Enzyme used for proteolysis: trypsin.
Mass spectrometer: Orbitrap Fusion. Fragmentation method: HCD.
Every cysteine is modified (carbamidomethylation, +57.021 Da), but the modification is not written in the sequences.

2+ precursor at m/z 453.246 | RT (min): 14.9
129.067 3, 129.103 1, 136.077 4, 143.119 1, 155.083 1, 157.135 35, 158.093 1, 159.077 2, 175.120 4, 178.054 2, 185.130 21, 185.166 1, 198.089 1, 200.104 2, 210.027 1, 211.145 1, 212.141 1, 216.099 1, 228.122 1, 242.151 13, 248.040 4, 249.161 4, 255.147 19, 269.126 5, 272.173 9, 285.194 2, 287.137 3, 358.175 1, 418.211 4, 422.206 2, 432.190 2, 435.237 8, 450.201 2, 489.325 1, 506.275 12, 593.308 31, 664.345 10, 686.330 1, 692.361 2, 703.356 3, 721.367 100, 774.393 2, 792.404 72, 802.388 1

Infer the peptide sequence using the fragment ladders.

The neutral mass of the precursor (m/z 453.246, 2+) is 904.477 Da.

Beginning at water plus a proton (19.018), read the y ions from the C-terminus:
y1 175.120: +156.102 = R
y2 272.173: +97.053 = P
y3 435.237: +163.064 = Y
y4 506.275: +71.038 = A
y5 593.308: +87.033 = S
y6 664.345: +71.037 = A
y7 721.367: +57.022 = G
y8 792.404: +71.037 = A
MH+ minus the last y ion: 113.08 = L/I

b ladder (N-terminus first), start = proton (1.007):
b2 185.130: +184.123 = a gap consistent with A + L/I
b3 242.151: +57.021 = G

So the match is IAGASAYPR, and its mass works out to 904.477 Da. These steps cannot tell L from I.

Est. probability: 0.99
Labelled peaks:
  129.067 internal AG
  136.077 Imm-Y
  157.135 a(2)
  158.093 y(1)-NH3
  159.077 internal AS
  175.120 y(1)
  185.130 b(2)
  198.089 internal GAS-H2O
  200.104 internal AGA
  216.099 internal GAS
  242.151 b(3)
  255.147 y(2)-NH3
  272.173 y(2)
  287.137 internal AGAS
  418.211 y(3)-NH3
  435.237 y(3)
  506.275 y(4)
  593.308 y(5)
  664.345 y(6)
  703.356 y(7)-H2O
  721.367 y(7)
  774.393 y(8)-H2O
  792.404 y(8)